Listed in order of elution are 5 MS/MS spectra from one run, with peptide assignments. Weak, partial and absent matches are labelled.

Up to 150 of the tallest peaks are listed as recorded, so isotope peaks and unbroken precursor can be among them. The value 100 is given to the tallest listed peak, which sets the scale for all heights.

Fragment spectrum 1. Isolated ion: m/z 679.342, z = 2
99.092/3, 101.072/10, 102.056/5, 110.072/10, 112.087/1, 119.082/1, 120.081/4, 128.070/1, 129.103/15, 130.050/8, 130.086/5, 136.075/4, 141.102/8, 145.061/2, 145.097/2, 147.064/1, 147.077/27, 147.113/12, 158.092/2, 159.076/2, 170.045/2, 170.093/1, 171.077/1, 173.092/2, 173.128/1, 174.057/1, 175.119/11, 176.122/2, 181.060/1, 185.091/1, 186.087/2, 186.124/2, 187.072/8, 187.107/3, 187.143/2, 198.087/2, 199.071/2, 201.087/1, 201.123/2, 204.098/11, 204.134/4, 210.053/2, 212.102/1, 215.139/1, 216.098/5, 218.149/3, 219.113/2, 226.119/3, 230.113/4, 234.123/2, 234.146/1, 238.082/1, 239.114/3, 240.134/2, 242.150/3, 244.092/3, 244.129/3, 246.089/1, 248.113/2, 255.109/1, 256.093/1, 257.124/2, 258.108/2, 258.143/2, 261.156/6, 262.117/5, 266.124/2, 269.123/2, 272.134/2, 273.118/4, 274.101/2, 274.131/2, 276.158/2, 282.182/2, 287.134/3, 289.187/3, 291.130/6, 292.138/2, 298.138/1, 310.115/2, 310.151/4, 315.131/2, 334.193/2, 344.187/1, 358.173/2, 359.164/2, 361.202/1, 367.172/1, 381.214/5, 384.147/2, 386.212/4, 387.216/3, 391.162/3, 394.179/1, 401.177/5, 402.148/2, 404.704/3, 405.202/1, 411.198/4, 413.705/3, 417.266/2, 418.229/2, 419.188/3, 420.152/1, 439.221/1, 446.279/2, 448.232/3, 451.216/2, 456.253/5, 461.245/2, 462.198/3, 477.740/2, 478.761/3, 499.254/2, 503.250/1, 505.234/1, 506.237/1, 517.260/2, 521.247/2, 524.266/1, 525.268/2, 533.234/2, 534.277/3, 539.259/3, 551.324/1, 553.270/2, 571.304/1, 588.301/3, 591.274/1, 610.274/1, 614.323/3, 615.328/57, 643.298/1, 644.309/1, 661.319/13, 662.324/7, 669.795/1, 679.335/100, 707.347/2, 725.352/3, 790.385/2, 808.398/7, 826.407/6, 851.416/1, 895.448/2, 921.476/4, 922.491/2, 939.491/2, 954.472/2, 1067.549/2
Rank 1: ATHTQK[Carboxymethyl]TIQSGQ
Confidence: 75%
Measured neutral mass: 1356.669 Da
Fragment ions: y1 at 147.077 | y2 at 204.098 | y3 at 291.130 | y4 at 419.188 | b2 at 173.092 | b3 at 310.151 | b4 at 411.198 | b5 at 539.259 | b6 at 725.352 | b7 at 826.407 | b7++ at 413.705 | b8 at 939.491 | b9 at 1067.549 | b9++ at 534.277 | y1-NH3 at 130.050 | y2-H2O at 186.087 | y2-NH3 at 187.072 | y3-H2O at 273.118 | y3-NH3 at 274.101 | y4-H2O at 401.177 | b3-H2O at 292.138 | b5-H2O at 521.247 | b6-H2O at 707.347 | b7-H2O at 808.398 | b7-H2O++ at 404.704 | b8-H2O at 921.476 | b8-H2O++ at 461.245 | b9-H2O++ at 525.268 | a2 at 145.097 | precursor++ at 679.335 | HTQ internal at 367.172 | TQK[Carboxymethyl]T internal at 517.260 | HTQK[Carboxymethyl] internal at 553.270 | imm. Q at 101.072 | imm. H at 110.072 | b7-H2O++ iso1 at 405.202

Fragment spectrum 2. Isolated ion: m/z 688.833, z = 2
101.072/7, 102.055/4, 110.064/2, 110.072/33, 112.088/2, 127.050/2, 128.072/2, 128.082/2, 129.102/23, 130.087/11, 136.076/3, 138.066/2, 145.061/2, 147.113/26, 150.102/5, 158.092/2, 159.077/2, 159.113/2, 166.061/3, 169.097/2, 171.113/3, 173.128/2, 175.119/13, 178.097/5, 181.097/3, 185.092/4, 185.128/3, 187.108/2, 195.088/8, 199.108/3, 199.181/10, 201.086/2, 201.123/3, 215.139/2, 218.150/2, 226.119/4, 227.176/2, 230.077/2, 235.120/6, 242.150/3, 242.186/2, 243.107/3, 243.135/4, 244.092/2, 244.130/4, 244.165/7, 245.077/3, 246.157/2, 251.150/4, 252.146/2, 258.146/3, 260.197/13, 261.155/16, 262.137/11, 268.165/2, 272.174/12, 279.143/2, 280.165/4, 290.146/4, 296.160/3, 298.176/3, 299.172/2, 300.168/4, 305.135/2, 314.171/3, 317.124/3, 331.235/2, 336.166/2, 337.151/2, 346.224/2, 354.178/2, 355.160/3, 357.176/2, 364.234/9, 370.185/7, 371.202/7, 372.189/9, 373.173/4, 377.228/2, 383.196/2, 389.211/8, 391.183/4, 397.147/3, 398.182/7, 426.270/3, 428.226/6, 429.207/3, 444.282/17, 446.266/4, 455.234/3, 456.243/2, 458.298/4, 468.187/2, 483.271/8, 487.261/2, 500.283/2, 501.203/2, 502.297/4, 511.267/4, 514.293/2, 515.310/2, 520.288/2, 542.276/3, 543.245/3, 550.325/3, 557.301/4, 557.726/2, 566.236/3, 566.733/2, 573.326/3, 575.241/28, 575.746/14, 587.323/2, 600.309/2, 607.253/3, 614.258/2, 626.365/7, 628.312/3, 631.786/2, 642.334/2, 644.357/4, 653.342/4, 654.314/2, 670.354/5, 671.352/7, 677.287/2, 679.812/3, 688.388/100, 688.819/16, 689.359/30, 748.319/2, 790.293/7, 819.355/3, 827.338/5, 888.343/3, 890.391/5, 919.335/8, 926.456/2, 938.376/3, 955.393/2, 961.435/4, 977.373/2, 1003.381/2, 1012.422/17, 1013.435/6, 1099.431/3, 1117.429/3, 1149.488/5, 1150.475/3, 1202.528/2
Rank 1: IIHGQGYSEEDK via the M+1 peak
Confidence: 99%
Molecular formula: C59H90N16O22
Intensity explained: 29%
Measured neutral mass: 1375.651 Da (M+1 peak)
Fragment ions: y1 at 147.113 | y2 at 262.137 | y3 at 391.183 | y5 at 607.253 | y7 at 827.338 | y8 at 955.393 | y9 at 1012.422 | y10 at 1149.488 | y10++ at 575.241 | y11++ at 631.786 | b2 at 227.176 | b3 at 364.234 | y1-H2O at 129.102 | y1-NH3 at 130.087 | y2-H2O at 244.130 | y3-H2O at 373.173 | y8-NH3 at 938.376 | y10-H2O++ at 566.236 | b3-H2O at 346.224 | a2 at 199.181 | precursor-NH3++ at 679.812 | GQG internal at 243.107 | imm. Q at 101.072 | imm. E at 102.055 | imm. H at 110.072 | imm. Y at 136.076 | y10-H2O++ iso1 at 566.733 | y10++ iso1 at 575.746

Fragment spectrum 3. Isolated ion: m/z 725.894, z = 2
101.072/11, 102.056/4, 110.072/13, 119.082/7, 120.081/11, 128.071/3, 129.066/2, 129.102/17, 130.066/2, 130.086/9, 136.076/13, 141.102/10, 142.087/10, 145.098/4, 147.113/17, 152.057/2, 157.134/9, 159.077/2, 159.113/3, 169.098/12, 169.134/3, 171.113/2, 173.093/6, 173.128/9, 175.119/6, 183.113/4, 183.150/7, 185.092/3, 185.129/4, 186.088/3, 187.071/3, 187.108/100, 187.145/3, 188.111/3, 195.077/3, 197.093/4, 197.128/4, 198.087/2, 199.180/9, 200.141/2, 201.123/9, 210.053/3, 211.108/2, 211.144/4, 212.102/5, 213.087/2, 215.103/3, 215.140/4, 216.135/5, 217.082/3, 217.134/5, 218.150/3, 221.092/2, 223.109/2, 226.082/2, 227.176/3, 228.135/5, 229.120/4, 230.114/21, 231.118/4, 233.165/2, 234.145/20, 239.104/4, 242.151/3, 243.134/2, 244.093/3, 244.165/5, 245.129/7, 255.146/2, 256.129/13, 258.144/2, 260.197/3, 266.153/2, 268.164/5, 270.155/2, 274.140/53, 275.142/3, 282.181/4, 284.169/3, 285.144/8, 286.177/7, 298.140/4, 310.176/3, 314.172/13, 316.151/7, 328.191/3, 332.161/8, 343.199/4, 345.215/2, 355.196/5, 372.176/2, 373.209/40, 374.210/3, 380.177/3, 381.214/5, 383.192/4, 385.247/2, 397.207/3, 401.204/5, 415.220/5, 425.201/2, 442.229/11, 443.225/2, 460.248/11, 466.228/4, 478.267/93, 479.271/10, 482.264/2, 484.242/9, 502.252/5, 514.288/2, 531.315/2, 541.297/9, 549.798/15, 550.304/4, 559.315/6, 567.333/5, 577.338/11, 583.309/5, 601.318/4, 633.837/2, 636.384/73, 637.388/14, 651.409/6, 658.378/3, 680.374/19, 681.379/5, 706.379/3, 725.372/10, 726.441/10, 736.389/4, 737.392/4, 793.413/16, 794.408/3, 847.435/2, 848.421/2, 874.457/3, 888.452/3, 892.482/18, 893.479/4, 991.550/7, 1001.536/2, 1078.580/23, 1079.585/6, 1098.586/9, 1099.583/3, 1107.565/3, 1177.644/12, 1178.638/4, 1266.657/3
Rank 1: SK[Carboxymethyl]VSVVSEVPFSK
Confidence: 75%
Measured neutral mass: 1449.773 Da
Fragment ions: y1 at 147.113 | y2 at 234.145 | y3 at 381.214 | y4 at 478.267 | y5 at 577.338 | y6 at 706.379 | y7 at 793.413 | y7++ at 397.207 | y8 at 892.482 | y9 at 991.550 | y10 at 1078.580 | y11 at 1177.644 | b2 at 274.140 | b3 at 373.209 | b5 at 559.315 | b6 at 658.378 | b8 at 874.457 | y1-H2O at 129.102 | y1-NH3 at 130.086 | y2-H2O at 216.135 | b2-H2O at 256.129 | b3-H2O at 355.196 | b4-H2O at 442.229 | b5-H2O at 541.297 | a3 at 345.215 | a5 at 531.315 | VSV-H2O internal at 268.164 | VSV internal at 286.177 | VSE-H2O internal at 298.140 | VSE internal at 316.151 | PFS internal at 332.161 | VSVV internal at 385.247 | VVSE internal at 415.220 | imm. E at 102.056 | imm. F at 120.081 | b2 iso1 at 275.142 | b3 iso1 at 374.210 | y4 iso1 at 479.271 | y8 iso1 at 893.479 | y10 iso1 at 1079.585 | y11 iso1 at 1178.638

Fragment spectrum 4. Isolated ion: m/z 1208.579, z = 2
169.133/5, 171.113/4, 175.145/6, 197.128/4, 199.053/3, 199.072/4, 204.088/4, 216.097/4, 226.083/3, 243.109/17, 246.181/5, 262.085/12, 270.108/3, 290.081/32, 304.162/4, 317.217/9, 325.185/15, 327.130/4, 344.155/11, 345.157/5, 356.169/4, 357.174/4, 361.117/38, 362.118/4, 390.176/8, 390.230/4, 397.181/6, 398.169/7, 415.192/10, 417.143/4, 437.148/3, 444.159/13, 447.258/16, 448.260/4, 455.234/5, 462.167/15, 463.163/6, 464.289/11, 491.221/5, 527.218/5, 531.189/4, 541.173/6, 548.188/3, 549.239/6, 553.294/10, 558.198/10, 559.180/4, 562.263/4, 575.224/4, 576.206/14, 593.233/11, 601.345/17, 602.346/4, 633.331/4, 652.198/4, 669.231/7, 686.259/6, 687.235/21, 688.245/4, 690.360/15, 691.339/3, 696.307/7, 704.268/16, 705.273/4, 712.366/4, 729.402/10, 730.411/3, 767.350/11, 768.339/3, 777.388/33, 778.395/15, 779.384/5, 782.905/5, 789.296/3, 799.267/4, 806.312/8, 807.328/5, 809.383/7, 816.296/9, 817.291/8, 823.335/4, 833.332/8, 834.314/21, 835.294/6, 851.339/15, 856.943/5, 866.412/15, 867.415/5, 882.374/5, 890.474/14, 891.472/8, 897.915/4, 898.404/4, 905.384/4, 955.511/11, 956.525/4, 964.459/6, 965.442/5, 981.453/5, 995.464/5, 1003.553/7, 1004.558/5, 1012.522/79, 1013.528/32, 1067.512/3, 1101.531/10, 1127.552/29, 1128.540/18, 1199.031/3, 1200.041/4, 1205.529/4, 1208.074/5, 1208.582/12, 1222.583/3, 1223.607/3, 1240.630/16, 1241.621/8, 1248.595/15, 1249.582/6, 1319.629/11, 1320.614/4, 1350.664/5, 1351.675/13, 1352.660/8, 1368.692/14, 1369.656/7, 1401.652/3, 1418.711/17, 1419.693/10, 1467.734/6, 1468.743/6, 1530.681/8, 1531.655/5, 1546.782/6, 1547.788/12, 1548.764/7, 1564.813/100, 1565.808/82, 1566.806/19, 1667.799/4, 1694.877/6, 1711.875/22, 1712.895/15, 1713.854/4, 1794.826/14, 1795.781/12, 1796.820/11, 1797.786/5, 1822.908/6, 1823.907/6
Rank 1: C[Carbamidomethyl]EATNQFPVQIDGPEQHFAVK via the M+1 peak
Confidence: 99%
Molecular formula: C106H159N29O34S
Intensity explained: 61%
Measured neutral mass: 2415.143 Da (M+1 peak)
Fragment ions: y2 at 246.181 | y3 at 317.217 | y4 at 464.289 | y5 at 601.345 | y6 at 729.402 | y8 at 955.511 | y9 at 1012.522 | y10 at 1127.552 | y11 at 1240.630 | y12 at 1368.692 | y13 at 1467.734 | y14 at 1564.813 | y14++ at 782.905 | y15 at 1711.875 | b2 at 290.081 | b3 at 361.117 | b4 at 462.167 | b5 at 576.206 | b6 at 704.268 | b7 at 851.339 | y4-NH3 at 447.258 | y6-NH3 at 712.366 | y11-NH3 at 1223.607 | y12-H2O at 1350.664 | y12-NH3 at 1351.675 | y14-H2O at 1546.782 | y14-NH3 at 1547.788 | y15-NH3 at 1694.877 | y16-NH3 at 1822.908 | b4-H2O at 444.159 | b5-H2O at 558.198 | b5-NH3 at 559.180 | b6-H2O at 686.259 | b6-NH3 at 687.235 | b7-H2O at 833.332 | b7-NH3 at 834.314 | b16-H2O at 1796.820 | b16-NH3 at 1797.786 | a2 at 262.085 | a7 at 823.335 | precursor++ at 1208.074 | PV-CO internal at 169.133 | AV internal at 171.113 | PV internal at 197.128 | TN internal at 216.097 | NQ internal at 243.109 | DGP internal at 270.108 | PVQ internal at 325.185 | TNQ internal at 344.155 | HFA internal at 356.169 | QID internal at 357.174 | NQF internal at 390.176 | ATNQ internal at 415.192 | TNQ internal iso1 at 345.157 | b3 iso1 at 362.118 | y4-NH3 iso1 at 448.260 | y5 iso1 at 602.346 | b6 iso1 at 705.273 | y6 iso1 at 730.411 | y9 iso1 at 1013.528 | precursor++ iso1 at 1208.582 | y13 iso1 at 1468.743 | y14 iso1 at 1565.808 | y14 iso2 at 1566.806 | y16-NH3 iso1 at 1823.907

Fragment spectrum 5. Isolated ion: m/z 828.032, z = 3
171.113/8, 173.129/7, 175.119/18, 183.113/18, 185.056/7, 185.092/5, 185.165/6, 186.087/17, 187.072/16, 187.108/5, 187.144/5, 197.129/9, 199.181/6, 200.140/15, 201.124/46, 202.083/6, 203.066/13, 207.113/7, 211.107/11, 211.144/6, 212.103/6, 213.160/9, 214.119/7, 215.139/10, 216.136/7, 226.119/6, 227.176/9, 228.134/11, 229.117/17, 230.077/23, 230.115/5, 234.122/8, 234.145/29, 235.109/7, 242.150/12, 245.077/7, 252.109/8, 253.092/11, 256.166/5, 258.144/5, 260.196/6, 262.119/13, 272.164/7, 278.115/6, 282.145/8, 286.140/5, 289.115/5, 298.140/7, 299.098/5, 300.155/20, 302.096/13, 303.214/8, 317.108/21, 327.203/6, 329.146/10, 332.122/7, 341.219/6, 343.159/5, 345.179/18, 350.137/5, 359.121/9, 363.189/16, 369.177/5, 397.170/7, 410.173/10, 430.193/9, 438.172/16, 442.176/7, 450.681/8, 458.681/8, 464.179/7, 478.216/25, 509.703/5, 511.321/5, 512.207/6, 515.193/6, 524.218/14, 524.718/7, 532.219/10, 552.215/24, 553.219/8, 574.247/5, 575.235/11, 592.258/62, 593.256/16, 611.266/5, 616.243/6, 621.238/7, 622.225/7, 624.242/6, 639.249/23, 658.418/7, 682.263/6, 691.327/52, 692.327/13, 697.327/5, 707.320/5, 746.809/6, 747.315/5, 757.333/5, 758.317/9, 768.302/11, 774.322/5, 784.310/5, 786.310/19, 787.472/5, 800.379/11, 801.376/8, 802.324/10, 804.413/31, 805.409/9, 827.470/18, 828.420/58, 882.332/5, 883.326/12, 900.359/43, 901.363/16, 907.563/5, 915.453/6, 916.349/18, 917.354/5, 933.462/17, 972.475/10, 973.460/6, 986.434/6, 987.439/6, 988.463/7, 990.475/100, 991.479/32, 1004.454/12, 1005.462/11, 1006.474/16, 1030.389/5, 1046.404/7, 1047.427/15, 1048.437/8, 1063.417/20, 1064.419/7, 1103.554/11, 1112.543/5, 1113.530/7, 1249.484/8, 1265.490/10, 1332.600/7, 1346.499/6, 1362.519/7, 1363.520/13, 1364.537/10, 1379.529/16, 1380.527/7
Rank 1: unidentified
Measured neutral mass: 2481.074 Da

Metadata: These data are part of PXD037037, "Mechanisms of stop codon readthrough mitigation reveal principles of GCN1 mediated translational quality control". Species listed for the study: Caenorhabditis elegans and Homo sapiens. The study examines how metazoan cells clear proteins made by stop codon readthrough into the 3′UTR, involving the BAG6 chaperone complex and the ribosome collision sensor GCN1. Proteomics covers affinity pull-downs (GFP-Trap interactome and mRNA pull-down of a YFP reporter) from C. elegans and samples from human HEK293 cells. For digestion, trypsin was used. The spectra come from Q Exactive HF, and fragmentation was by HCD.